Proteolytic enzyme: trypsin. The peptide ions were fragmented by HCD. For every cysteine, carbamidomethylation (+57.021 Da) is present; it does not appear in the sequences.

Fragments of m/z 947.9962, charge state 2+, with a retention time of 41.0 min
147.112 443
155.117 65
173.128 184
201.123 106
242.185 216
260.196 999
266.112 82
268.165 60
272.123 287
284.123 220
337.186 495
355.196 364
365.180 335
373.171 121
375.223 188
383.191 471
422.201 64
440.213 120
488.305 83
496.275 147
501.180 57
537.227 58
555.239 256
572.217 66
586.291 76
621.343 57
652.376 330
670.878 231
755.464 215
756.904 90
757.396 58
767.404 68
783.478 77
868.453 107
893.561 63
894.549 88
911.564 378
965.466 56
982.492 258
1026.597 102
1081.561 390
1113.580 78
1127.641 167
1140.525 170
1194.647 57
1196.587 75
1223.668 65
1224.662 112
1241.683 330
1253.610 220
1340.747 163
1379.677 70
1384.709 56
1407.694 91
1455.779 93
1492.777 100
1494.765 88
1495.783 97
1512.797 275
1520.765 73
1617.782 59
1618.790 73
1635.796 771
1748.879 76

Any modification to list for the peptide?
The answer is yes: cyclisation to pyroglutamate on the N-terminus.

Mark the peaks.
y1 +K	147.112
y2 +L	260.196
y3 +D	375.223
y4 +L	488.305
y7 +PGL	755.464
y8 +R	911.564
y9 +D	1026.597
y10 +T	1127.641
y11 +N	1241.683
y11^2	621.343
y12 +V	1340.747
y12^2	670.878
y13 +D	1455.779
y14 +G	1512.797
y14^2	756.904
b3 +[-17.0265]-QAT	284.123
b4 +V	383.191
b5 +G	440.213
b6 +D	555.239
b11	1140.525
b14 +PGL	1407.694
b15 +L	1520.765
b16 +D	1635.796
b17 +L	1748.879
y2-H2O	242.185
y8-H2O	893.561
y11-H2O	1223.668
y11-NH3	1224.662
y14-NH3	1495.783
b3-H2O	266.112
b4-H2O	365.180
b5-H2O	422.201
b6-H2O	537.227
b16-H2O	1617.782
a4	355.196
a15	1492.777
int(TV-CO)	173.128
int(TV)	201.123
int(PGL)	268.165
int(VGD)	272.123
int(TVGD)	373.171
int(PGLLD)	496.275
b16-H2O M+1	1618.790

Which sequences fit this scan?
[-17.0265]-QATVGDVNTDRPGLLDLK
Confidence: 0.99
Other candidates: none close